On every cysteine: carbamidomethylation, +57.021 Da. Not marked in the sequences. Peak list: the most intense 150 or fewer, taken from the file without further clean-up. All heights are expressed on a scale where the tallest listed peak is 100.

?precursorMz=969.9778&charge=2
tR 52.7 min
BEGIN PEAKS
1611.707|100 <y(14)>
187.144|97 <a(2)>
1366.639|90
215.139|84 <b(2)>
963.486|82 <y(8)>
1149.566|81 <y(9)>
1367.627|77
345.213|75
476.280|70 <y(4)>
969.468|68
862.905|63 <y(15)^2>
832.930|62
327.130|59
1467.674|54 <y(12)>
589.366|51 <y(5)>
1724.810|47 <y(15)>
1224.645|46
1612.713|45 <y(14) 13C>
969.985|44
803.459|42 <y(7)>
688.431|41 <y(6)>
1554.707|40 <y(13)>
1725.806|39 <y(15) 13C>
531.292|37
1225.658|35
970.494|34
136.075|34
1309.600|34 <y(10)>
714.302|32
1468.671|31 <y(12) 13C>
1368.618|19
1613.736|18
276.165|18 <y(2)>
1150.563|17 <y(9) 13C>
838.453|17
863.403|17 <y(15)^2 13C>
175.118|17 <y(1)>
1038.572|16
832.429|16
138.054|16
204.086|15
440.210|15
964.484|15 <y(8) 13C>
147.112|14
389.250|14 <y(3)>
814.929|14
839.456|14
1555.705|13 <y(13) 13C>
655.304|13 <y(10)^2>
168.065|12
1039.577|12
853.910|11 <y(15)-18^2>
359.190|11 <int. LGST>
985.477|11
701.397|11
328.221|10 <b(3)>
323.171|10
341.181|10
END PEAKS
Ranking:
1. TILGSTGCWCDVLSLTR - confident
Precursor mass error: +3.7 ppm; Cleavages seen: 14 of 16; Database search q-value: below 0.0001; Neutral mass: 1937.941 Da; Order not fixed by the main ion series: T1-I2, T6-G7

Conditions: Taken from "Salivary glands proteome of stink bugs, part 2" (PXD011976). This one is from Nezara viridula. Recorded for this sample: material: salivary glands; sex and stage: mature female; extract: soluble protein extract, trypsin digest. Proteins were digested with trypsin. Source instrument: Q Exactive Plus.